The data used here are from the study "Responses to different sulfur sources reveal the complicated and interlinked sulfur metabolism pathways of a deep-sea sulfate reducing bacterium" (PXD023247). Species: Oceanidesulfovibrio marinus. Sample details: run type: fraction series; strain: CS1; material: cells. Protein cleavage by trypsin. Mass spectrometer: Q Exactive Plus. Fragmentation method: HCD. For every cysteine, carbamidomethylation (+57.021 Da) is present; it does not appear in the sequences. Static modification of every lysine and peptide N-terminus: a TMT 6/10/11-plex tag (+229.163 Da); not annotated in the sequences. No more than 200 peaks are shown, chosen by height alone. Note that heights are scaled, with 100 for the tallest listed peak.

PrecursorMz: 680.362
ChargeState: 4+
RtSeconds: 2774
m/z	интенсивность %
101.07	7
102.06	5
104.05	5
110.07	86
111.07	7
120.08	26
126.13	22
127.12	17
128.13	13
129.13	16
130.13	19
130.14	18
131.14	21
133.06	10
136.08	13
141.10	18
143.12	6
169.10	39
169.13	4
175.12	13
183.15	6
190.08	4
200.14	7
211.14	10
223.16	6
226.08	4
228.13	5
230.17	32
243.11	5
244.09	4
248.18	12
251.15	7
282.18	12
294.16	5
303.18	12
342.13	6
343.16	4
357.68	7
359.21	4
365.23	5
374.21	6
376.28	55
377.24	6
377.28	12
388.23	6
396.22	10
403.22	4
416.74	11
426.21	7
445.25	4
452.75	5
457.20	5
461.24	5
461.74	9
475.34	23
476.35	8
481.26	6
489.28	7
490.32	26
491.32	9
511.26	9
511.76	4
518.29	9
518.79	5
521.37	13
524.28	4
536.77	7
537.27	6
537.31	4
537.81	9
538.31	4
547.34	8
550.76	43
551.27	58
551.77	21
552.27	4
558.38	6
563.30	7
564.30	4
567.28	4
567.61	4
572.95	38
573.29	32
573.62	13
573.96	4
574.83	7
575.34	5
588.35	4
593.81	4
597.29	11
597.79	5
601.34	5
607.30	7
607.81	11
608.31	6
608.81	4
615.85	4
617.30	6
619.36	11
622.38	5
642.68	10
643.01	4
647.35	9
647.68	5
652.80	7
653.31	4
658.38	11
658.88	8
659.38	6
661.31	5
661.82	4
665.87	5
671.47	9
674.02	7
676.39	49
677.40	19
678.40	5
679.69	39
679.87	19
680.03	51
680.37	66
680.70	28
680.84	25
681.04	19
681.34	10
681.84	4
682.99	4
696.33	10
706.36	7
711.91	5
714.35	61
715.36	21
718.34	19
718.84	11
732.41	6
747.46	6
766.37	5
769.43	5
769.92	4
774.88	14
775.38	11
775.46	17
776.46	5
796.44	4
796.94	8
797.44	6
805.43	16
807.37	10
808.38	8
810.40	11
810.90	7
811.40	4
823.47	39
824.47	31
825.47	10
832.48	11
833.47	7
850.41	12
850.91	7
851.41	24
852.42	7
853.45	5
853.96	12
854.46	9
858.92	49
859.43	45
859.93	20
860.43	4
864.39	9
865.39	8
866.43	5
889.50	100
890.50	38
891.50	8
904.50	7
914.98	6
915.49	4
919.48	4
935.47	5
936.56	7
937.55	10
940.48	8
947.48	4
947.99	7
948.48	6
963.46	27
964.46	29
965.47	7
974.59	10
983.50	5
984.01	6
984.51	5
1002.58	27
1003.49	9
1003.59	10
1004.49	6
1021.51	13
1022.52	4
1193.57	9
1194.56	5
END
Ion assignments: 175.12 y1+ +R | 303.18 y3+ +GA | 617.30 y6+ +NAE | 714.35 y7+ +P | 357.68 y7++ | 851.41 y8+ +H | 426.21 y8++ | 1021.51 y10+ +GI | 511.26 y10++ | 1193.57 y12+ +GD | 597.29 y12++ | 661.31 y13++ +Q | 718.34 y14++ +N | 774.88 y15++ +L | 810.40 y16++ +A | 858.92 y17++ +P | 572.95 y17+++ | 377.24 b1+ +F | 490.32 b2+ +L | 619.36 b3+ +E | 676.39 b4+ +G | 775.46 b5+ +V | 832.48 b6+ +G | 889.50 b7+ +G | 1002.58 b8+ +I | 652.80 y13-NH3++ | 766.37 y15-NH3++ | 850.41 y17-NH3++ | 935.47 y19-NH3++ | 658.38 b4-H2O+ | 747.46 a5+ | 974.59 a8+ | 141.10 PA-CO internal | 169.10 PA internal | 183.15 IP-CO internal | 200.14 LN-CO internal | 211.14 IP internal | 223.16 IH-CO internal | 228.13 LN internal | 243.11 NQ internal | 251.15 IH internal | 282.18 IPA internal | 343.16 EGVG internal | 396.22 PALN internal | 524.28 PALNQ internal | 101.07 Imm-Q | 102.06 Imm-E | 110.07 Imm-H | 120.08 Imm-F | 230.17 cleaved tag | 126.13 tag reporter | 127.12 tag reporter | 128.13 tag reporter | 129.13 tag reporter | 130.13 tag reporter | 130.14 tag reporter | 131.14 tag reporter | 111.07 Imm-H M+1 | 491.32 b2+ M+1 | 511.76 y10++ M+1 | 573.29 y17+++ M+1 | 573.62 y17+++ M+2 | 573.96 y17+++ M+3 | 597.79 y12++ M+1 | 653.31 y13-NH3++ M+1 | 659.38 b4-H2O+ M+1 | 661.82 y13++ M+1 | 677.40 b4+ M+1 | 678.40 b4+ M+2 | 715.36 y7+ M+1 | 718.84 y14++ M+1 | 775.38 y15++ M+1 | 776.46 b5+ M+1 | 810.90 y16++ M+1 | 811.40 y16++ M+2 | 850.91 y17-NH3++ M+1 | 852.42 y8+ M+1 | 859.43 y17++ M+1 | 859.93 y17++ M+2 | 860.43 y17++ M+3 | 890.50 b7+ M+1 | 891.50 b7+ M+2 | 1022.52 y10+ M+1 | 1194.56 y12+ M+1
Hits: {"FLEGVGGIPALNQGDGIHPNAEGAR": "near certain, 99%"}
Mods: only the fixed ones | Molecular formula: C116[13C]4H189N34[15N]O37 | Intensity explained: 52% | Bonds covered: 19 of 24 | Protein match: Arylesterase (DQK91_21145, A0A6P1ZA64) | Location: 146-170 | Termini: one end was not made by the enzyme | Stretches of unproven order: G14-D15, G16-I17, N20-E22, G23-A24